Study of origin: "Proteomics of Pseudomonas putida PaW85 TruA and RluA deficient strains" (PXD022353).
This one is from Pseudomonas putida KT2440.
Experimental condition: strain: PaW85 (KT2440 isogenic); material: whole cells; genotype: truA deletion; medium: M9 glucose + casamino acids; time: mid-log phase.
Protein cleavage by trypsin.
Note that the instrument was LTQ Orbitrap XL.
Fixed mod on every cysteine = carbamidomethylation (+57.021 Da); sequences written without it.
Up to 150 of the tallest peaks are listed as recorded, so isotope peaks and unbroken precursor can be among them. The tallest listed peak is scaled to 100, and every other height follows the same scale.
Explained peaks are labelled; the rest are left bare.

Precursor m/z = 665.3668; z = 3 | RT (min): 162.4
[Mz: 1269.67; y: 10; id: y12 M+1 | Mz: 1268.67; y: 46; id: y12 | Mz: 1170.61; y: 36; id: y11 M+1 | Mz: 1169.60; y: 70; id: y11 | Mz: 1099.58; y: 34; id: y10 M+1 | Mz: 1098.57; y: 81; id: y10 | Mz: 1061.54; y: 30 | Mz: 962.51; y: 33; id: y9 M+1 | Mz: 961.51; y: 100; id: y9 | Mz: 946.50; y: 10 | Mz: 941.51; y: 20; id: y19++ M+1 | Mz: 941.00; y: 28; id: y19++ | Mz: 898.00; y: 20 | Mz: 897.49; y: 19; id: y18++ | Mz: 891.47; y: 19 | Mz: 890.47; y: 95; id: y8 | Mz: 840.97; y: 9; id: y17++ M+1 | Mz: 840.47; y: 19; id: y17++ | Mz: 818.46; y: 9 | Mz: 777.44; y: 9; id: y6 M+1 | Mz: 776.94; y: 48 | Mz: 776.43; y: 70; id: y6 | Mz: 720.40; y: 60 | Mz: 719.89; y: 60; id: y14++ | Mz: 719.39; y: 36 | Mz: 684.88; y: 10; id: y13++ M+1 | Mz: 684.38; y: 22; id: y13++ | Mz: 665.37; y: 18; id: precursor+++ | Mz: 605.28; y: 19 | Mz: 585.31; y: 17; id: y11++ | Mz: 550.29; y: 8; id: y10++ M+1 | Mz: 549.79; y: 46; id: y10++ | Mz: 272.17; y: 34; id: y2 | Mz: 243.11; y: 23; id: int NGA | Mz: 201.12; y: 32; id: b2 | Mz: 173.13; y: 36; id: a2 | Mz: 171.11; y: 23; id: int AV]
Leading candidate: LSNGALAVVAHAGGYEVIPR
Confidence: 99%
Modifications: none | Chemical formula: C89H144N26O26 | Monoisotopic mass: 1993.0745 Da | Precursor mass error: +2.0 ppm | Share of listed intensity explained: 80% | Species: Pseudomonas putida | Observed mass: 1993.079 Da